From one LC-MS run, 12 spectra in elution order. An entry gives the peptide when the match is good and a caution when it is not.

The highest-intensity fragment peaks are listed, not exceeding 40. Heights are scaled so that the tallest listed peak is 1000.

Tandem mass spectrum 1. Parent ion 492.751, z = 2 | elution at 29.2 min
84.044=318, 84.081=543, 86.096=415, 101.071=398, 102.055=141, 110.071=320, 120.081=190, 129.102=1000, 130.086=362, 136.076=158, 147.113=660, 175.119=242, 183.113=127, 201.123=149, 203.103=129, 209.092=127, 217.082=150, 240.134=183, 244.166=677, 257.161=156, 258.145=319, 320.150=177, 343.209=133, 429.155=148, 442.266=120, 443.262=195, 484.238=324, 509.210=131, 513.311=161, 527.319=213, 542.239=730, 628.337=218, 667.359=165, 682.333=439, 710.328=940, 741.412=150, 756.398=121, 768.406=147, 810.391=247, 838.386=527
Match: C[Pyro-carbamidomethyl]RELPAQK (confidence 70%)
Fragment matches:
84.044=318 "immonium E-H2O", 84.081=543 "immonium K-NH3", 86.096=415 "immonium L/I", 101.071=398 "immonium Q", 102.055=141 "immonium E", 110.071=320 "n/a", 120.081=190 "n/a", 129.102=1000 "y1-H2O", 130.086=362 "y1-NH3", 136.076=158 "n/a", 147.113=660 "y1", 175.119=242 "n/a", 183.113=127 "n/a", 201.123=149 "n/a", 203.103=129 "n/a", 209.092=127 "n/a", 217.082=150 "n/a", 240.134=183 "n/a", 244.166=677 "n/a", 257.161=156 "y2-H2O", 258.145=319 "y2-NH3", 320.150=177 "b5++", 343.209=133 "n/a", 429.155=148 "b3", 442.266=120 "n/a", 443.262=195 "y4", 484.238=324 "parent-NH3++", 509.210=131 "n/a", 513.311=161 "n/a", 527.319=213 "n/a", 542.239=730 "b4", 628.337=218 "n/a", 667.359=165 "n/a", 682.333=439 "a6", 710.328=940 "b6", 741.412=150 "n/a", 756.398=121 "n/a", 768.406=147 "n/a", 810.391=247 "a7", 838.386=527 "b7"

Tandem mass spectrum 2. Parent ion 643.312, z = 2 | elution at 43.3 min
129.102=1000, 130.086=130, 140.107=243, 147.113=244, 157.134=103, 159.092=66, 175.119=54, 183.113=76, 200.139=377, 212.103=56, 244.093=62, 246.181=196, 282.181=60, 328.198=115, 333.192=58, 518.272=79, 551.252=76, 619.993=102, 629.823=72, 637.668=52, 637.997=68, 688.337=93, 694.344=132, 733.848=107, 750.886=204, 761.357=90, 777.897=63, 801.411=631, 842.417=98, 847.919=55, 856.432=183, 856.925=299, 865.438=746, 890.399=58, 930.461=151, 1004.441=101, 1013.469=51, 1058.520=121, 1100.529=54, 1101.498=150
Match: K[Propionyl]PNEGADGQWK (confidence 90%)
Calculated mass: 1284.6099 Da; Intensity explained: 33%; Cleavages seen: 7 of 10; Taxon: Homo sapiens; Order taken from the database: G5-D7, G8-Q9
Fragment matches:
129.102=1000 "y1-H2O", 130.086=130 "y1-NH3", 140.107=243 "n/a", 147.113=244 "y1", 157.134=103 "a1", 159.092=66 "immonium W", 175.119=54 "n/a", 183.113=76 "n/a", 200.139=377 "n/a", 212.103=56 "n/a", 244.093=62 "n/a", 246.181=196 "n/a", 282.181=60 "b2", 328.198=115 "n/a", 333.192=58 "y2", 518.272=79 "y4", 551.252=76 "y10++", 619.993=102 "n/a", 629.823=72 "n/a", 637.668=52 "n/a", 637.997=68 "n/a", 688.337=93 "n/a", 694.344=132 "n/a", 733.848=107 "n/a", 750.886=204 "n/a", 761.357=90 "y7", 777.897=63 "n/a", 801.411=631 "n/a", 842.417=98 "n/a", 847.919=55 "n/a", 856.432=183 "n/a", 856.925=299 "n/a", 865.438=746 "n/a", 890.399=58 "y8", 930.461=151 "n/a", 1004.441=101 "y9", 1013.469=51 "n/a", 1058.520=121 "n/a", 1100.529=54 "n/a", 1101.498=150 "y10"

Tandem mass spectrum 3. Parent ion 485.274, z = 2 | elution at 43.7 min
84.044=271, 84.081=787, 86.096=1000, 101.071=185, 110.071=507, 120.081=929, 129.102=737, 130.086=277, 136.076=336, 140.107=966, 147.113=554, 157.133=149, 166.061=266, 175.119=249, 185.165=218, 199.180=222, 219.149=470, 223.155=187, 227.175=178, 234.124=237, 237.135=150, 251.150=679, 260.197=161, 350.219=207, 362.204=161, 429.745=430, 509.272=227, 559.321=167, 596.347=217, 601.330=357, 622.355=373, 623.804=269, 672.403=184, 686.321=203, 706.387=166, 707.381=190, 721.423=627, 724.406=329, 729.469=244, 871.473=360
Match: VFQK[Propionyl]YTK (confidence 50%); alternatively FTIVNFTK (confidence 10%)
The evidence is split between these peptides.
Fragment matches (top candidate):
84.044=271 "immonium Q-NH3", 84.081=787 "immonium K-NH3", 86.096=1000 "n/a", 101.071=185 "immonium Q", 110.071=507 "n/a", 120.081=929 "immonium F", 129.102=737 "y1-H2O", 130.086=277 "y1-NH3", 136.076=336 "immonium Y", 140.107=966 "n/a", 147.113=554 "y1", 157.133=149 "n/a", 166.061=266 "n/a", 175.119=249 "n/a", 185.165=218 "n/a", 199.180=222 "n/a", 219.149=470 "a2", 223.155=187 "n/a", 227.175=178 "n/a", 234.124=237 "n/a", 237.135=150 "n/a", 251.150=679 "n/a", 260.197=161 "n/a", 350.219=207 "n/a", 362.204=161 "y5++", 429.745=430 "n/a", 509.272=227 "n/a", 559.321=167 "b4", 596.347=217 "n/a", 601.330=357 "n/a", 622.355=373 "n/a", 623.804=269 "n/a", 672.403=184 "n/a", 686.321=203 "n/a", 706.387=166 "y5-NH3", 707.381=190 "n/a", 721.423=627 "n/a", 724.406=329 "n/a", 729.469=244 "n/a", 871.473=360 "n/a"

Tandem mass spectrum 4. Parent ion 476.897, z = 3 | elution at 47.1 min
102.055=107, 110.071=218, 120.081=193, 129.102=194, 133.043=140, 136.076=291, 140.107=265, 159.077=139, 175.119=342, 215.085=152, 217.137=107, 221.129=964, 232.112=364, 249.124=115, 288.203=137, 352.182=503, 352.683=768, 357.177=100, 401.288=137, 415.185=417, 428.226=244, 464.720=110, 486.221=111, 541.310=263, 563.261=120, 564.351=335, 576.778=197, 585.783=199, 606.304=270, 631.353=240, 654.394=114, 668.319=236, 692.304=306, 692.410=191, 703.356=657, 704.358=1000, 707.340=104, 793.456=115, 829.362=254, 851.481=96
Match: K[Propionyl]GDEC[Carbamidomethyl]ELLGHSK (confidence 35%)
Fragment matches:
102.055=107 "immonium E", 110.071=218 "immonium H", 120.081=193 "n/a", 129.102=194 "y1-H2O", 133.043=140 "immonium C(cam)", 136.076=291 "n/a", 140.107=265 "n/a", 159.077=139 "n/a", 175.119=342 "n/a", 215.085=152 "n/a", 217.137=107 "n/a", 221.129=964 "n/a", 232.112=364 "n/a", 249.124=115 "n/a", 288.203=137 "n/a", 352.182=503 "n/a", 352.683=768 "n/a", 357.177=100 "b3", 401.288=137 "n/a", 415.185=417 "n/a", 428.226=244 "y4", 464.720=110 "n/a", 486.221=111 "b4", 541.310=263 "y5", 563.261=120 "n/a", 564.351=335 "n/a", 576.778=197 "n/a", 585.783=199 "n/a", 606.304=270 "n/a", 631.353=240 "n/a", 654.394=114 "y6", 668.319=236 "n/a", 692.304=306 "n/a", 692.410=191 "n/a", 703.356=657 "n/a", 704.358=1000 "n/a", 707.340=104 "n/a", 793.456=115 "n/a", 829.362=254 "n/a", 851.481=96 "n/a"

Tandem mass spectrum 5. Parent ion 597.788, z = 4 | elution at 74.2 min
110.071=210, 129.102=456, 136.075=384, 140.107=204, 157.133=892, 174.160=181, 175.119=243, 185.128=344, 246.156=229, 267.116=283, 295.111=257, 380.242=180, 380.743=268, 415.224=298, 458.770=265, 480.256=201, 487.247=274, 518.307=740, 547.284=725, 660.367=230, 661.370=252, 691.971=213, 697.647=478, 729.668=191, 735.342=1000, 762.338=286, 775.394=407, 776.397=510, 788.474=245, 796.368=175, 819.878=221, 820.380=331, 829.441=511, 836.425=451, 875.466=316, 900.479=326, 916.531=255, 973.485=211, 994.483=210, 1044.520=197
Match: ALLNNSHYYHMAHGK[Propionyl]DFASR (confidence 40%)
Fragment matches:
110.071=210 "immonium H", 129.102=456 "n/a", 136.075=384 "immonium Y", 140.107=204 "n/a", 157.133=892 "a2", 174.160=181 "n/a", 175.119=243 "y1", 185.128=344 "b2", 246.156=229 "n/a", 267.116=283 "n/a", 295.111=257 "n/a", 380.242=180 "n/a", 380.743=268 "n/a", 415.224=298 "n/a", 458.770=265 "n/a", 480.256=201 "y4", 487.247=274 "y8++", 518.307=740 "n/a", 547.284=725 "n/a", 660.367=230 "n/a", 661.370=252 "n/a", 691.971=213 "n/a", 697.647=478 "y17+++", 729.668=191 "n/a", 735.342=1000 "y18+++", 762.338=286 "n/a", 775.394=407 "n/a", 776.397=510 "n/a", 788.474=245 "n/a", 796.368=175 "b14-H2O++", 819.878=221 "y13++", 820.380=331 "y13++ 13C", 829.441=511 "n/a", 836.425=451 "y7", 875.466=316 "n/a", 900.479=326 "n/a", 916.531=255 "n/a", 973.485=211 "y8", 994.483=210 "n/a", 1044.520=197 "y9"

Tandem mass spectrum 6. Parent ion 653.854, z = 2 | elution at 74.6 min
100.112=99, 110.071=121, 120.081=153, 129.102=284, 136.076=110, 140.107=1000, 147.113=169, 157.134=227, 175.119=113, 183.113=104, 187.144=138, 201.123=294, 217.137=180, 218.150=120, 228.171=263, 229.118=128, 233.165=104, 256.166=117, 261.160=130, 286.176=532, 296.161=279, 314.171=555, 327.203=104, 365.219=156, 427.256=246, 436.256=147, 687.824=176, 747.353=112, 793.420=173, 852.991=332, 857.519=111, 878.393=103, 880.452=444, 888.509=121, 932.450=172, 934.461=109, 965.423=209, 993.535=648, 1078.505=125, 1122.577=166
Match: K[Propionyl]ELSANTAAFAK (confidence 85%); alternatively [Propionyl]-KELSANTAAFAK (confidence 5%)
Same sequence; the site is what is uncertain.
Calculated mass: 1305.6929 Da; Intensity explained: 52%; Cleavages seen: 8 of 11; Taxon: Homo sapiens; Order taken from the database: A5-A8
Fragment matches (top candidate):
100.112=99 "n/a", 110.071=121 "n/a", 120.081=153 "immonium F", 129.102=284 "y1-H2O", 136.076=110 "n/a", 140.107=1000 "n/a", 147.113=169 "y1", 157.134=227 "a1", 175.119=113 "n/a", 183.113=104 "n/a", 187.144=138 "n/a", 201.123=294 "y2-NH3", 217.137=180 "n/a", 218.150=120 "y2", 228.171=263 "n/a", 229.118=128 "n/a", 233.165=104 "n/a", 256.166=117 "n/a", 261.160=130 "n/a", 286.176=532 "a2", 296.161=279 "b2-H2O", 314.171=555 "b2", 327.203=104 "n/a", 365.219=156 "y3", 427.256=246 "b3", 436.256=147 "y4", 687.824=176 "n/a", 747.353=112 "n/a", 793.420=173 "y8", 852.991=332 "n/a", 857.519=111 "n/a", 878.393=103 "n/a", 880.452=444 "y9", 888.509=121 "n/a", 932.450=172 "n/a", 934.461=109 "n/a", 965.423=209 "n/a", 993.535=648 "y10", 1078.505=125 "n/a", 1122.577=166 "y11"

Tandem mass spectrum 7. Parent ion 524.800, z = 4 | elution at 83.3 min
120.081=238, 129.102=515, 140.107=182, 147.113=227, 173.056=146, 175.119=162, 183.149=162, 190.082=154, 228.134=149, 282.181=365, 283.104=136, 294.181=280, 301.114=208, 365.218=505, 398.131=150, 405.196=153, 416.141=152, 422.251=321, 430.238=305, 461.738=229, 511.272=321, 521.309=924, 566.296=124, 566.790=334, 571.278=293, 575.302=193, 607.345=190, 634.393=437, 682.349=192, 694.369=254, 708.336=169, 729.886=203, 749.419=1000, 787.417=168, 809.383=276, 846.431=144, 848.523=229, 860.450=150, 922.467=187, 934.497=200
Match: LK[Propionyl]PKPIDVQVITHHMQR (confidence 55%); alternatively LKPK[Propionyl]PIDVQVITHHMQR (confidence 35%)
Same sequence; the site is what is uncertain.
Taxon: Homo sapiens
Fragment matches (top candidate):
120.081=238 "n/a", 129.102=515 "n/a", 140.107=182 "n/a", 147.113=227 "n/a", 173.056=146 "n/a", 175.119=162 "y1", 183.149=162 "n/a", 190.082=154 "n/a", 228.134=149 "n/a", 282.181=365 "n/a", 283.104=136 "n/a", 294.181=280 "n/a", 301.114=208 "n/a", 365.218=505 "n/a", 398.131=150 "n/a", 405.196=153 "y6++", 416.141=152 "n/a", 422.251=321 "n/a", 430.238=305 "n/a", 461.738=229 "y7++", 511.272=321 "y8++", 521.309=924 "n/a", 566.296=124 "y9-H2O++", 566.790=334 "y9-NH3++", 571.278=293 "y4", 575.302=193 "y9++", 607.345=190 "n/a", 634.393=437 "n/a", 682.349=192 "y11++", 694.369=254 "n/a", 708.336=169 "y5", 729.886=203 "y12-H2O++", 749.419=1000 "n/a", 787.417=168 "y13++", 809.383=276 "y6", 846.431=144 "n/a", 848.523=229 "b7", 860.450=150 "n/a", 922.467=187 "y7", 934.497=200 "n/a"

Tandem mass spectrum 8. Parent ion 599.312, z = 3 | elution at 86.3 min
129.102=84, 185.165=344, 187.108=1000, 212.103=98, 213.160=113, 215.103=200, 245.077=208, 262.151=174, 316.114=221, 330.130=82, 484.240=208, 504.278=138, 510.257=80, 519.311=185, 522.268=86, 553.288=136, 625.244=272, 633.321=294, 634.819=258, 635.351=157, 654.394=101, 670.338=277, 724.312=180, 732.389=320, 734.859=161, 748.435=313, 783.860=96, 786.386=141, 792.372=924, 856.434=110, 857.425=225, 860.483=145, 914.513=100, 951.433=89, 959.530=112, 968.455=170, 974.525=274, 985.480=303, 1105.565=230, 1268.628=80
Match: K[Propionyl]AHEILPNLVC[Carbamidomethyl]C[Carbamidomethyl]SAK (confidence 40%)
Fragment matches:
129.102=84 "y1-H2O", 185.165=344 "n/a", 187.108=1000 "n/a", 212.103=98 "n/a", 213.160=113 "n/a", 215.103=200 "n/a", 245.077=208 "n/a", 262.151=174 "n/a", 316.114=221 "n/a", 330.130=82 "n/a", 484.240=208 "n/a", 504.278=138 "n/a", 510.257=80 "n/a", 519.311=185 "n/a", 522.268=86 "b4", 553.288=136 "n/a", 625.244=272 "y5", 633.321=294 "n/a", 634.819=258 "n/a", 635.351=157 "b5", 654.394=101 "n/a", 670.338=277 "n/a", 724.312=180 "y6", 732.389=320 "n/a", 734.859=161 "n/a", 748.435=313 "b6", 783.860=96 "n/a", 786.386=141 "n/a", 792.372=924 "n/a", 856.434=110 "n/a", 857.425=225 "n/a", 860.483=145 "n/a", 914.513=100 "n/a", 951.433=89 "y8", 959.530=112 "b8", 968.455=170 "n/a", 974.525=274 "n/a", 985.480=303 "n/a", 1105.565=230 "n/a", 1268.628=80 "n/a"

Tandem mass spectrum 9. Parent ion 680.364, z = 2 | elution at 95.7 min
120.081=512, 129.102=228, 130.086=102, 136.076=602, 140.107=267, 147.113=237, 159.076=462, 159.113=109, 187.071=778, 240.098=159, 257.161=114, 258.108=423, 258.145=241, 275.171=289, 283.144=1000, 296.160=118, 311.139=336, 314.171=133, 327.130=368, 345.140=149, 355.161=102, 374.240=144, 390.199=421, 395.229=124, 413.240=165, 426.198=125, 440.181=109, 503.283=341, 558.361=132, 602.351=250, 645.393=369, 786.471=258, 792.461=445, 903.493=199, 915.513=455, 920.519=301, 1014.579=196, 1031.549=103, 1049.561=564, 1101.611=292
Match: DAASVEK[Propionyl]VLDQK picked at isotope +1 (confidence 90%)
Calculated mass: 1357.7089 Da; Intensity explained: 55%; Cleavages seen: 10 of 11; Taxon: Homo sapiens; Order taken from the database: D1-A2
Fragment matches:
120.081=512 "n/a", 129.102=228 "y1-H2O", 130.086=102 "y1-NH3", 136.076=602 "n/a", 140.107=267 "n/a", 147.113=237 "y1", 159.076=462 "a2", 159.113=109 "n/a", 187.071=778 "b2", 240.098=159 "b3-H2O", 257.161=114 "y2-H2O", 258.108=423 "b3", 258.145=241 "y2-NH3", 275.171=289 "y2", 283.144=1000 "n/a", 296.160=118 "EK[Propionyl]-H2O internal", 311.139=336 "n/a", 314.171=133 "EK[Propionyl] internal", 327.130=368 "b4-H2O", 345.140=149 "b4", 355.161=102 "n/a", 374.240=144 "n/a", 390.199=421 "y3", 395.229=124 "VEK[Propionyl]-H2O internal", 413.240=165 "VEK[Propionyl] internal", 426.198=125 "b5-H2O", 440.181=109 "n/a", 503.283=341 "y4", 558.361=132 "n/a", 602.351=250 "y5", 645.393=369 "n/a", 786.471=258 "y6", 792.461=445 "n/a", 903.493=199 "n/a", 915.513=455 "y7", 920.519=301 "n/a", 1014.579=196 "y8", 1031.549=103 "n/a", 1049.561=564 "n/a", 1101.611=292 "y9"

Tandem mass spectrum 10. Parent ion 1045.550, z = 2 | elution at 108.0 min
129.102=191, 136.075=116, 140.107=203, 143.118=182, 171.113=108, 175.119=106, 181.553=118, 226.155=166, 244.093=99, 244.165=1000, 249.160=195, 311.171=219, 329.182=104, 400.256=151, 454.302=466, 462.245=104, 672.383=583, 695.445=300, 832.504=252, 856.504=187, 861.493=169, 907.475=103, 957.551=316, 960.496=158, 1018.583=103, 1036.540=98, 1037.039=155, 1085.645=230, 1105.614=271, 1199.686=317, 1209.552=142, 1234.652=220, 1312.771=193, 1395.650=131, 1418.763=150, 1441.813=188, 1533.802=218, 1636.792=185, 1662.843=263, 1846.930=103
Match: GITGVEDK[Propionyl]ESWHGK[Propionyl]PLPK (confidence 90%)
Calculated mass: 2089.0844 Da; Intensity explained: 57%; Cleavages seen: 11 of 17; Taxon: Homo sapiens; Order taken from the database: G1-I2, T3-G4, D7-K8, G13-K14, P15-L16, P17-K18
Fragment matches:
129.102=191 "y1-H2O", 136.075=116 "n/a", 140.107=203 "n/a", 143.118=182 "a2", 171.113=108 "b2", 175.119=106 "n/a", 181.553=118 "n/a", 226.155=166 "y2-H2O", 244.093=99 "n/a", 244.165=1000 "y2", 249.160=195 "n/a", 311.171=219 "b4-H2O", 329.182=104 "b4", 400.256=151 "n/a", 454.302=466 "y4", 462.245=104 "n/a", 672.383=583 "n/a", 695.445=300 "y6", 832.504=252 "y7", 856.504=187 "n/a", 861.493=169 "n/a", 907.475=103 "n/a", 957.551=316 "n/a", 960.496=158 "y16++", 1018.583=103 "y8", 1036.540=98 "parent-H2O++", 1037.039=155 "parent-NH3++", 1085.645=230 "n/a", 1105.614=271 "y9", 1199.686=317 "n/a", 1209.552=142 "n/a", 1234.652=220 "y10", 1312.771=193 "n/a", 1395.650=131 "b12", 1418.763=150 "n/a", 1441.813=188 "n/a", 1533.802=218 "y12", 1636.792=185 "b14", 1662.843=263 "y13", 1846.930=103 "b16"

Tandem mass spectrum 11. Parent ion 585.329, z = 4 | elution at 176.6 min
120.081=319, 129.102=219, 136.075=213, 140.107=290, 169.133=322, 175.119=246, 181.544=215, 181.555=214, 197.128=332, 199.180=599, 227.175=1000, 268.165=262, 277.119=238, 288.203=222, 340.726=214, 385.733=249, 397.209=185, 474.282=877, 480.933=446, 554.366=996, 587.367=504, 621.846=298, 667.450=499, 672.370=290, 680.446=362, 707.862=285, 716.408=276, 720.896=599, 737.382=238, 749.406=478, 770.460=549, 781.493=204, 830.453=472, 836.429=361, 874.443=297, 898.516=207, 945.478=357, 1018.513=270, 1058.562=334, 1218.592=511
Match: KGLIAAICAGPTALLAHEIGFGSK (confidence 90%)
Calculated mass: 2337.2879 Da; Intensity explained: 55%; Cleavages seen: 11 of 23; Taxon: Homo sapiens; Order taken from the database: K1-A6, A13-L14, E18-K24
Fragment matches:
120.081=319 "immonium F", 129.102=219 "y1-H2O", 136.075=213 "n/a", 140.107=290 "n/a", 169.133=322 "n/a", 175.119=246 "n/a", 181.544=215 "n/a", 181.555=214 "n/a", 197.128=332 "n/a", 199.180=599 "LI-CO internal", 227.175=1000 "LI internal", 268.165=262 "n/a", 277.119=238 "n/a", 288.203=222 "n/a", 340.726=214 "n/a", 385.733=249 "b8++", 397.209=185 "n/a", 474.282=877 "n/a", 480.933=446 "y14+++", 554.366=996 "b6", 587.367=504 "n/a", 621.846=298 "y12++", 667.450=499 "b7", 672.370=290 "y13++", 680.446=362 "n/a", 707.862=285 "n/a", 716.408=276 "n/a", 720.896=599 "y14++", 737.382=238 "y7", 749.406=478 "y15++", 770.460=549 "b8", 781.493=204 "n/a", 830.453=472 "n/a", 836.429=361 "y17++", 874.443=297 "y8", 898.516=207 "b10", 945.478=357 "y9", 1018.513=270 "n/a", 1058.562=334 "y10", 1218.592=511 "n/a"

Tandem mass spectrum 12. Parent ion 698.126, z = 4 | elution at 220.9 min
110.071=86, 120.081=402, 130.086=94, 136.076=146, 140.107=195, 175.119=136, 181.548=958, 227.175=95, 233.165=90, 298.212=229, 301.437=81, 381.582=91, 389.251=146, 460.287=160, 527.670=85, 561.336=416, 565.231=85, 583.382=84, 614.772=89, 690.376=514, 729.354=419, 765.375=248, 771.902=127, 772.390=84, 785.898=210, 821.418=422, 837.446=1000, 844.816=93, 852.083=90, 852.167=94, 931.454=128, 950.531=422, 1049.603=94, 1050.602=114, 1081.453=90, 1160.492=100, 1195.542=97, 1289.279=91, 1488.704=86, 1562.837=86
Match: IK[Propionyl]EDEDDKTVLDLAVVLFETATLR (confidence 80%)
Fragment matches:
110.071=86 "n/a", 120.081=402 "immonium F", 130.086=94 "n/a", 136.076=146 "n/a", 140.107=195 "n/a", 175.119=136 "y1", 181.548=958 "n/a", 227.175=95 "n/a", 233.165=90 "n/a", 298.212=229 "b2", 301.437=81 "n/a", 381.582=91 "n/a", 389.251=146 "y3", 460.287=160 "y4", 527.670=85 "n/a", 561.336=416 "y5", 565.231=85 "n/a", 583.382=84 "n/a", 614.772=89 "n/a", 690.376=514 "y6", 729.354=419 "b12++", 765.375=248 "n/a", 771.902=127 "n/a", 772.390=84 "n/a", 785.898=210 "b13++", 821.418=422 "b14++", 837.446=1000 "y7", 844.816=93 "n/a", 852.083=90 "n/a", 852.167=94 "n/a", 931.454=128 "n/a", 950.531=422 "y8", 1049.603=94 "y9", 1050.602=114 "y9 13C", 1081.453=90 "n/a", 1160.492=100 "n/a", 1195.542=97 "n/a", 1289.279=91 "n/a", 1488.704=86 "n/a", 1562.837=86 "n/a"

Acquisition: Organisms in this study: Escherichia coli and Homo sapiens. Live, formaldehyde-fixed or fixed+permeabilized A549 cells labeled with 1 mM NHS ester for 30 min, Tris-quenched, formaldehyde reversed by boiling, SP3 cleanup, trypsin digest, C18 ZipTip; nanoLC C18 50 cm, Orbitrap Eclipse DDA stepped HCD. The peptides result from digestion with trypsin. For these measurements the instrument was Orbitrap Eclipse and fragmentation was done by HCD.